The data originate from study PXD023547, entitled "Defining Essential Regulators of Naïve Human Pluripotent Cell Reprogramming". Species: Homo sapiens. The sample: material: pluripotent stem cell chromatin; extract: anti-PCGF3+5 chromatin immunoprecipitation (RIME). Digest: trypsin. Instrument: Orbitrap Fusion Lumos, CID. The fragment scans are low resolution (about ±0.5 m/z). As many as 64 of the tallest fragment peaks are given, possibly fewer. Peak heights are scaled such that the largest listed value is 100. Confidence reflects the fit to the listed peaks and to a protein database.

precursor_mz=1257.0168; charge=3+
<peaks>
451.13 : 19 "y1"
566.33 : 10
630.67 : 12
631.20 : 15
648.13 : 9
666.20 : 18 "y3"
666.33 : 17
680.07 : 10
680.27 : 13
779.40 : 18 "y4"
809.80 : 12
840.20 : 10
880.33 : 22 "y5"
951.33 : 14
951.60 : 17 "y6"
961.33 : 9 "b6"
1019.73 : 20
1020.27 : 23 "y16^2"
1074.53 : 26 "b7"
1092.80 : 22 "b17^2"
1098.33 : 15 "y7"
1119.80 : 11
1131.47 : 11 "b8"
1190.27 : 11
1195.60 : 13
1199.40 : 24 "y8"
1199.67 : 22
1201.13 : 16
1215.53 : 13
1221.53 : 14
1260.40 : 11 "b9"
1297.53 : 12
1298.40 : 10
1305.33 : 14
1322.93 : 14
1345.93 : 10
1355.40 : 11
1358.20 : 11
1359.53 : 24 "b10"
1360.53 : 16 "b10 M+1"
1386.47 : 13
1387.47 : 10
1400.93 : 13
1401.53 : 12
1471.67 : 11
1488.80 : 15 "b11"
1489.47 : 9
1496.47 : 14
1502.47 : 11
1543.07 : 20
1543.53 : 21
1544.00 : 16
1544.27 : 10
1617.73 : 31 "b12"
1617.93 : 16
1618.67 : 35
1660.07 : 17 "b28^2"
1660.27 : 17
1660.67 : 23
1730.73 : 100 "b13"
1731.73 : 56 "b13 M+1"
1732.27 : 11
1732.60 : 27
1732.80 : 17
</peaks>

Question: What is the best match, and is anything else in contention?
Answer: [TMTpro]-LVTVDEIGEVEELPLNESADITFATLNTK[TMTpro]
Estimated confidence: high
Alternative assignments: none

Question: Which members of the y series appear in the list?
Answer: y1, y3, y4, y5, y6, y7, y8 and y16.

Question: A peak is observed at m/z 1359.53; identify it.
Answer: m/z 1359.53 is assigned as b10, that is, the first 10 residues (LVTVDEIGEV), charge 1+.

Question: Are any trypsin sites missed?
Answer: It has none.

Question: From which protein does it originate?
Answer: Zinc finger protein 638 (ZNF638, Q14966), residues 1680 to 1708.